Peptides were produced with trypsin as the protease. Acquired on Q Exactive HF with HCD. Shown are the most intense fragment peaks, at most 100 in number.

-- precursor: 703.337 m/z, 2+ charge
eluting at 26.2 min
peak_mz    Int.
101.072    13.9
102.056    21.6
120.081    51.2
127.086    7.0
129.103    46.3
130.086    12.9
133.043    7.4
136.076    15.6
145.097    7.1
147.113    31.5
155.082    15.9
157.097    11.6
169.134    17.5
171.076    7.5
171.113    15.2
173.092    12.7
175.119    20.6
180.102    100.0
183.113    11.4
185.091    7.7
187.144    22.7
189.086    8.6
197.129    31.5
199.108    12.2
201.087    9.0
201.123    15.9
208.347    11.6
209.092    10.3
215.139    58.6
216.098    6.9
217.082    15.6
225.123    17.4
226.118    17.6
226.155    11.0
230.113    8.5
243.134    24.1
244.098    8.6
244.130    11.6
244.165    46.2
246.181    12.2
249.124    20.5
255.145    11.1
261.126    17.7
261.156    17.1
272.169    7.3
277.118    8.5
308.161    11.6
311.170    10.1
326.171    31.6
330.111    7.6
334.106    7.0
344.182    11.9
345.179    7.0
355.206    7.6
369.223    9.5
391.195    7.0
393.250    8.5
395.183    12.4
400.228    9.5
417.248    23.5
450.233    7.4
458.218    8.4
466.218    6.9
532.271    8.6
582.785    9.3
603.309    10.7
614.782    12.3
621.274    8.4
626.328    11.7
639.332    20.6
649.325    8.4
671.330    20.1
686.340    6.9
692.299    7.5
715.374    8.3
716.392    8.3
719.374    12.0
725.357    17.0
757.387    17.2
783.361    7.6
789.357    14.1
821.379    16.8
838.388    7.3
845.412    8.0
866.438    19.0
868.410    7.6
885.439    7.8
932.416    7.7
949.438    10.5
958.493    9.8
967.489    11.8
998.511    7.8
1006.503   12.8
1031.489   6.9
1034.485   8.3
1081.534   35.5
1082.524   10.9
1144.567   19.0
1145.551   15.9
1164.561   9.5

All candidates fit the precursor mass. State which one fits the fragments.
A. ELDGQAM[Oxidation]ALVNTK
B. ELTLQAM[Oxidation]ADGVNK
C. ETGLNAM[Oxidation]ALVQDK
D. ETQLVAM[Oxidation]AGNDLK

Candidate B. b and y ions that find a matching peak: 2 for A, 10 for B, 2 for C and 2 for D.

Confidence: probable
Fragment assignments:
215.14 → a2
129.10 → y1-H2O
326.17 → b3-H2O
147.11 → y1
243.13 → b2
417.25 → y4
102.06 → a1
639.33 → b6-NH3
225.12 → b2-H2O
757.39 → y8-CH4SO
261.16 → y2
821.38 → y8
1145.55 → b11
101.07 → immonium Q
130.09 → y1-NH3
344.18 → b3
244.13 → y2-NH3
603.31 → y6
949.44 → y9
532.27 → y5
885.44 → y9-CH4SO
932.42 → y9-NH3
334.11 → internal M[Oxidation]AD
466.22 → y9-H2O++